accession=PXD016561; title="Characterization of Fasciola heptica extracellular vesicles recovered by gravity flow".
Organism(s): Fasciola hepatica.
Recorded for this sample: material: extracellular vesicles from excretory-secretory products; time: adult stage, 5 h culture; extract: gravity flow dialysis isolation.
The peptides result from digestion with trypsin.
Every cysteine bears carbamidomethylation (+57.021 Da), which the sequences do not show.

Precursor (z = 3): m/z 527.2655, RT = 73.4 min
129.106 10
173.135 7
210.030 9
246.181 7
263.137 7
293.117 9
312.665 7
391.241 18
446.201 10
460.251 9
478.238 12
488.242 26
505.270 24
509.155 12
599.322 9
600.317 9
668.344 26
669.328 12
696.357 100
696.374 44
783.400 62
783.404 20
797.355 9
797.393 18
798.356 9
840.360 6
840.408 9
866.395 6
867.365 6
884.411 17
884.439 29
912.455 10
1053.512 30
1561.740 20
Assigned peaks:
696.37 y6
668.34 b5
488.24 b4-NH3
505.27 b4
783.40 y7
797.39 b6
391.24 b3
884.41 b7
912.46 y8
599.32 y5
866.40 b7-H2O
Proposed peptides:
* KYVNYESPAFSFK (secure, 99%)
Modifications: none
Molecular formula: C76H106N16O21
Explained intensity: 36%
Taxon: Fasciola hepatica
Measured neutral mass: 1578.775 Da
Residues the ladder does not order: K1-V3, A9-K13